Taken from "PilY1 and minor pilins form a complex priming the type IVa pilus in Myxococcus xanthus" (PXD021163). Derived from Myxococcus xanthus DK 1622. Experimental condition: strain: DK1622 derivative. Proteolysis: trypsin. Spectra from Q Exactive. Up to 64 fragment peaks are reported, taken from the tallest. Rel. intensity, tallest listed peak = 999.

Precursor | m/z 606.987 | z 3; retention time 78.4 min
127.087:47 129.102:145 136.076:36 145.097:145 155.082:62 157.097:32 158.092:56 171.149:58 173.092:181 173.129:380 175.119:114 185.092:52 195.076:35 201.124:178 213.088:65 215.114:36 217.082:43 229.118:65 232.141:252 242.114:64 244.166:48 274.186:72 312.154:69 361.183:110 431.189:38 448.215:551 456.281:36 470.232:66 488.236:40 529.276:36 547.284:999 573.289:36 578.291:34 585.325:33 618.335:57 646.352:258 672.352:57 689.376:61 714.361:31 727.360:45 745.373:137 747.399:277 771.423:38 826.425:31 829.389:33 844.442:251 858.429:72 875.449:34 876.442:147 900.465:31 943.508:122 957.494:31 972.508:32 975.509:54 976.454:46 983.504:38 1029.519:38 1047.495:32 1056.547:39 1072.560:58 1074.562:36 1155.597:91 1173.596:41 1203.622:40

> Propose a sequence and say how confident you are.
1. ATSDLKEVVETVVSEGR - 99%

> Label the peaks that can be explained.
a2	145.10
b2-H2O	155.08
y1-NH3	158.09
b2	173.09
y1	175.12
y2-NH3	215.11
SE internal	217.08
DL internal	229.12
y2	232.14
b3-H2O	242.11
y3	361.18
y4-NH3	431.19
y4	448.22
KEVV internal	456.28
b5	488.24
y5-H2O	529.28
y5	547.28
y6	646.35
b7-H2O	727.36
b7	745.37
y7	747.40
b8-H2O	826.43
b8	844.44
y8-H2O	858.43
y8	876.44
b9	943.51
y9-H2O	957.49
y9	975.51
b10	1072.56
b11-H2O	1155.60
b11	1173.60
y11	1203.62
Likely co-fragmented peptide: SLTDINEAFDLMHEGK, 3+, precursor 607.29. Ions: b2 201.12, y4 470.23, y6 714.36, y7 829.39, y8 976.45, y9 1047.50